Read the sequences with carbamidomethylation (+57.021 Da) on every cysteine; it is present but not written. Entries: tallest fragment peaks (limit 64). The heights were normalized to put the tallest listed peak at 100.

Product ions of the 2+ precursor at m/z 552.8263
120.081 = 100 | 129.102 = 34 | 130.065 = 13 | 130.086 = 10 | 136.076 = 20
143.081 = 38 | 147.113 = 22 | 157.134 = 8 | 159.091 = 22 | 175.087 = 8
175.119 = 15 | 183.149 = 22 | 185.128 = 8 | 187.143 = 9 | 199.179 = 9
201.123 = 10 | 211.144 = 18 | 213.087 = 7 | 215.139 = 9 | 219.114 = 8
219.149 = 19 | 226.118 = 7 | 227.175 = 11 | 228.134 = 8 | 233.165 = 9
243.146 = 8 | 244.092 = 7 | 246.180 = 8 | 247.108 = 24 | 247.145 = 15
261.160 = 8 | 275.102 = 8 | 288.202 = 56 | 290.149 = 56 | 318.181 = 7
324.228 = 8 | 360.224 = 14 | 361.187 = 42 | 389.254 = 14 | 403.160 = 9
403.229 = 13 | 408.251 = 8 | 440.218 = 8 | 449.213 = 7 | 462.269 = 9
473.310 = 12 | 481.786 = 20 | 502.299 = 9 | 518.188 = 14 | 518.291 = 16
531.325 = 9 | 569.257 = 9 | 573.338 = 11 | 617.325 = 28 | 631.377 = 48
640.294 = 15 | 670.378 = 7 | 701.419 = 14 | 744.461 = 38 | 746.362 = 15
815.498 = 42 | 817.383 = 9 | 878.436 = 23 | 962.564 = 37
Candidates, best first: {"(carb)-VFAILENKK": "85%"}
Chemical formula: C51H85N13O14 | Bond coverage: 7 of 8 | From protein: Tenascin (TNC, P24821) | Protein positions: 692-700 | Protein's organism: Homo sapiens
Ion assignments: 120.08: F immonium | 129.10: y1-H2O | 130.09: y1-NH3 | 143.08: b1 | 147.11: y1 | 157.13: int(AI-CO) | 185.13: int(AI) | 199.18: int(IL-CO) | 219.11: int(FA) | 227.18: int(IL) | 243.15: int(NK) | 244.09: int(EN) | 290.15: b2 | 361.19: b3 | 389.25: y3 | 408.25: y7^2 | 481.79: y8^2 | 518.29: y4 | 631.38: y5 | 744.46: y6 | 815.50: y7 | 962.56: y8

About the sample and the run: Taxon: Homo sapiens. The sample: strain: SUM159; material: cancer cells; resistance: MZ1-resistant; extract: total proteome. The digest was prepared with trypsin. Note that fragmentation was by HCD.